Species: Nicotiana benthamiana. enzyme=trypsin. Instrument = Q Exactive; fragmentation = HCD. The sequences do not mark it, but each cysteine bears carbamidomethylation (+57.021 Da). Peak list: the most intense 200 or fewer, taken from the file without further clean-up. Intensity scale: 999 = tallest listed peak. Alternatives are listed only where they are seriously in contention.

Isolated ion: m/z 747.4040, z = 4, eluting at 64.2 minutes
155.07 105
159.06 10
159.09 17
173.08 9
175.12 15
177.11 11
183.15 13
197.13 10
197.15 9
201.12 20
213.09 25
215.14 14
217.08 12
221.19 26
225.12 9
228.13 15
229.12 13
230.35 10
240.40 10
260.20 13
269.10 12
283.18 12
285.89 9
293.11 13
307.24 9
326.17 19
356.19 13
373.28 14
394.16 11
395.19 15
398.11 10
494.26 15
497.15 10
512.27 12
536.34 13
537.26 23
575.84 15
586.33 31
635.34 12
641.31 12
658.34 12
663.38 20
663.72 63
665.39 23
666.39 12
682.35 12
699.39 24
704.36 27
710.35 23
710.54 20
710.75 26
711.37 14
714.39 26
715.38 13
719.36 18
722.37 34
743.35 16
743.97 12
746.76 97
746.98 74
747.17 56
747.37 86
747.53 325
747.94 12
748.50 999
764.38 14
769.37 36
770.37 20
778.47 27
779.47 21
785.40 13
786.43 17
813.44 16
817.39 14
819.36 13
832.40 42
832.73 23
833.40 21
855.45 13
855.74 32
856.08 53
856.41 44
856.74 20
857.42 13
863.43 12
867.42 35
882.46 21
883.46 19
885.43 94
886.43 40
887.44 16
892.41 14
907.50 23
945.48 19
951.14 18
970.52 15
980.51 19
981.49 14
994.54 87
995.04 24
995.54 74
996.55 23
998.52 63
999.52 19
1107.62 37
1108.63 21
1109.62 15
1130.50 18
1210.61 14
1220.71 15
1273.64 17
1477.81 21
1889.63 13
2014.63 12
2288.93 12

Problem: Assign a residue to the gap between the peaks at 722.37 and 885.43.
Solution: gap=163.06; residue=tyrosine (Y); residue mass=163.06

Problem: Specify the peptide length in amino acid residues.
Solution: 25 residues long.

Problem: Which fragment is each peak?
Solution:
260.20 → y2 +LK
373.28 → y3 +L
536.34 → y4 +Y
665.39 → y5 +E
778.47 → y6 +I
907.50 → y7 +E
994.54 → y8 +S
1107.62 → y9 +L
1220.71 → y10 +L
1477.81 → y12 +EQ
715.38 → y24^4+
635.34 → b5
722.37 → b6 +S
885.43 → b7 +Y
998.52 → b8 +L
1210.61 → b10 +PD
704.36 → b6-18
867.42 → b7-18
980.51 → b8-18
981.49 → b8-17
326.17 → internal LPD
394.16 → internal YET
512.27 → internal PDLSV
641.31 → internal PDLSVE
666.39 → y5 isotope
779.47 → y6 isotope
886.43 → b7 isotope
887.44 → b7 2nd isotope
995.54 → y8 isotope
996.55 → y8 2nd isotope
999.52 → b8 isotope
1108.63 → y9 isotope

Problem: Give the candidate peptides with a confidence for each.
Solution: KYETLSYLPDLSVEQLLSEIEYLLK, 99%